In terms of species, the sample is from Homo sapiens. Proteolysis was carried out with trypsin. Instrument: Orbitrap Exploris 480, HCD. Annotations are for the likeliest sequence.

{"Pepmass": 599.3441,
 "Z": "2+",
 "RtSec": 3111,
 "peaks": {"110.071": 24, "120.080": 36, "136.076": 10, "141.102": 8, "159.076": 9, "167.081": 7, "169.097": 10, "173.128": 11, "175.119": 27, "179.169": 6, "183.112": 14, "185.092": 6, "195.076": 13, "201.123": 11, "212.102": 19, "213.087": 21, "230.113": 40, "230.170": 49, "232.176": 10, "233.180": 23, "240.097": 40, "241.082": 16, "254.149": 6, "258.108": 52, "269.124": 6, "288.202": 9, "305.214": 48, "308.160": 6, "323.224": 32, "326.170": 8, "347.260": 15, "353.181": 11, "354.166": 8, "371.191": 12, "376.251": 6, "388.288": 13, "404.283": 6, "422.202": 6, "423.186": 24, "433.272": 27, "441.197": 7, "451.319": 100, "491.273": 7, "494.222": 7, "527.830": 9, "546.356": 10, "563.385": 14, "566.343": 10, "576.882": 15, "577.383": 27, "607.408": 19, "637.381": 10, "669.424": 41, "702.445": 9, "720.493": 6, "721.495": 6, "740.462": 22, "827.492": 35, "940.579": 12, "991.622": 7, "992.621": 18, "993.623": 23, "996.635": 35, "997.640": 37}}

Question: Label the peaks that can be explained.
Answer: 120.080 (immonium F), 230.113 (a2), 240.097 (b2-H2O), 241.082 (b2-NH3), 258.108 (b2), 305.214 (cleaved tag), 353.181 (b3-H2O), 354.166 (b3-NH3), 371.191 (b3), 441.197 (b4-NH3), 451.319 (y1), 669.424 (y3), 740.462 (y4), 827.492 (y5), 940.579 (y6)

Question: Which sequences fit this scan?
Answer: QEISAAFK(+304.21)
Certainty: 99%